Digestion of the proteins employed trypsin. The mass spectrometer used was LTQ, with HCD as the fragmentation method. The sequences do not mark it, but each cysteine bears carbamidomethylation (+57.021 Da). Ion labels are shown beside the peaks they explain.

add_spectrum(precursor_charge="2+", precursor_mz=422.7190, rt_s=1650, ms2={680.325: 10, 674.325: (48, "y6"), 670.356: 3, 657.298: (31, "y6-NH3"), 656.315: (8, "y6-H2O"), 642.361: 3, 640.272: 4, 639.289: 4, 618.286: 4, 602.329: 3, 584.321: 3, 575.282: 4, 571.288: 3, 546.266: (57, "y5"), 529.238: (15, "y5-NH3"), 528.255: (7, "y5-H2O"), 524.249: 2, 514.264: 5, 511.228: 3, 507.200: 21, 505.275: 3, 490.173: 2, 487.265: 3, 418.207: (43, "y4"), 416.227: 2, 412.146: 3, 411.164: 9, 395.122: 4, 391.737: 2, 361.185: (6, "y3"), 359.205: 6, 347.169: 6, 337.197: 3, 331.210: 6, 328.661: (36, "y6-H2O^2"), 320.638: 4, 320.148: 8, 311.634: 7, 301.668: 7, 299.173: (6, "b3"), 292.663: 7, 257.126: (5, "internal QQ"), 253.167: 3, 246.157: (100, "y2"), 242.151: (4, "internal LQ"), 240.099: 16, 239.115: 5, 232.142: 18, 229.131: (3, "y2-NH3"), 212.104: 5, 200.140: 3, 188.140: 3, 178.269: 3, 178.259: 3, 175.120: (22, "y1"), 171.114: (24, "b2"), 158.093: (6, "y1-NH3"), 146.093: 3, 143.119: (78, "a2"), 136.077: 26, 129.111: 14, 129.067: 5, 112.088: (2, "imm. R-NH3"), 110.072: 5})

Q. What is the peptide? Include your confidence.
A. GLQQGDAR
Probability: 99%
Next best: none
Probably co-isolated: LREDGVR/2 at m/z 422.74, with y3 331.210, b4 514.264, b5 571.288, y5 575.282, b6 670.356